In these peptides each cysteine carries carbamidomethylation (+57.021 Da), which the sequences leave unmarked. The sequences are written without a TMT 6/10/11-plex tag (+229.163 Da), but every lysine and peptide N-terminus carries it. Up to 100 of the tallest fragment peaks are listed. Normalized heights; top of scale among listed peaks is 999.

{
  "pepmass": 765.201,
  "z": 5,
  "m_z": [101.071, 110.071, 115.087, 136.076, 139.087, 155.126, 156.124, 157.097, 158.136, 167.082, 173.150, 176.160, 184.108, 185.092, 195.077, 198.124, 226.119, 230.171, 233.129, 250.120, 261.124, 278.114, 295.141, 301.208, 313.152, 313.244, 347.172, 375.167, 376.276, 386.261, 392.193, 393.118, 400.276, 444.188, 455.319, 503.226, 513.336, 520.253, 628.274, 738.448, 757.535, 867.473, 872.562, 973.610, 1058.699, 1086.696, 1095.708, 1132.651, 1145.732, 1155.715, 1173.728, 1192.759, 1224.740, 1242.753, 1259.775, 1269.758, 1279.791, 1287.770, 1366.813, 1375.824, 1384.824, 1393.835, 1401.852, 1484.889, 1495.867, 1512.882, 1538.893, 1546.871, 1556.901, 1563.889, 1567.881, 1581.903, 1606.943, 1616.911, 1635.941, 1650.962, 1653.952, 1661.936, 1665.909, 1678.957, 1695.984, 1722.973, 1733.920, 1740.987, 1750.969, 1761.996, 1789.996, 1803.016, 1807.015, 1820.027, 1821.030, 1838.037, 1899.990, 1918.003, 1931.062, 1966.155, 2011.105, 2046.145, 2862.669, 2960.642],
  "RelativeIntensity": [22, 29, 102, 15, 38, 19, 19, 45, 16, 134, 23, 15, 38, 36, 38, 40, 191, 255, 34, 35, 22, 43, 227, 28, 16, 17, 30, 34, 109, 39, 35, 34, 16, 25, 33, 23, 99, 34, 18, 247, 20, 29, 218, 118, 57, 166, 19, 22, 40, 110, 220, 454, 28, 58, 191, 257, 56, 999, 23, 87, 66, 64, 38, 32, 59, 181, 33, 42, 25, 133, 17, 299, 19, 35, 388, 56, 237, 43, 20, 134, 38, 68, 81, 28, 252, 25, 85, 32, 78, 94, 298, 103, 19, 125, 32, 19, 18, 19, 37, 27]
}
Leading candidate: AVKDTLSNPQS(ph)PQPS(ph)PYNSPKPQHK
ID confidence: 95%
Elemental formula: C152[13C]16H271N39[15N]4O53P2; Protein match: E3 ubiquitin-protein ligase NEDD4-like (NEDD4L, Q96PU5); Location: 469-493; Residues whose order the peaks leave open: S11-Q13, P14-S15, P22-Q23
Fragment assignments:
m/z 1287.770: b8
m/z 1192.759: y6
m/z 1635.941: y10-H2O
m/z 1581.903: b11-H3PO4
m/z 1269.758: b8-H2O
m/z 230.171: whole tag
m/z 738.448: y4
m/z 1653.952: y10
m/z 1173.728: b7
m/z 872.562: b4
m/z 226.119: int PQ
m/z 1259.775: a8
m/z 1512.882: b10
m/z 1086.696: b6
m/z 167.082: int SP-H2O
m/z 1678.957: b12-H3PO4
m/z 1918.003: y12
m/z 973.610: b5
m/z 1155.715: b7-H2O
m/z 376.276: y1
m/z 513.336: y2
m/z 1820.027: y12-H3PO4
m/z 1375.824: y8-H2O
m/z 1807.015: b13-H3PO4
m/z 1722.973: y11-H3PO4
m/z 1384.824: b9
m/z 1393.835: y8
m/z 1495.867: b10-NH3
m/z 1058.699: a6
m/z 1279.791: y7
m/z 157.097: int SP-CO
m/z 278.114: int YN
m/z 198.124: int PQ-CO
m/z 1145.732: a7
m/z 185.092: int SP
m/z 250.120: int YN-CO
m/z 393.118: int PQS(ph)
m/z 375.167: int PYN
m/z 233.129: int PY-CO
m/z 455.319: int PK
m/z 1538.893: y9-H2O
m/z 1484.889: a10
m/z 110.071: imm. H
m/z 301.208: b1
m/z 1556.901: y9
m/z 1366.813: b9-H2O
m/z 101.071: imm. Q
m/z 261.124: int PY
m/z 757.535: b3
m/z 1095.708: y5
m/z 1899.990: y12-H2O
m/z 400.276: b2
m/z 136.076: imm. Y

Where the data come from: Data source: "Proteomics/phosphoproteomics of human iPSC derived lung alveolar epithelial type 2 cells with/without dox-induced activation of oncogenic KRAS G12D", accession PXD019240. The origin of the sample is Homo sapiens. Sample conditions: strain: iPSC line with NKX2-1 GFP and SFTPC tdTomato reporters; material: iPSC-derived alveolar epithelial type 2 cells; genotype: doxycycline-inducible KRAS G12D in AAVS1; extract: phosphopeptide enrichment; tmt mix: doxycycline vs vehicle. The digesting enzyme was trypsin. Spectra from Q Exactive HF-X. Fragment peaks have been charge-reduced to 1+ wherever their charge could be determined.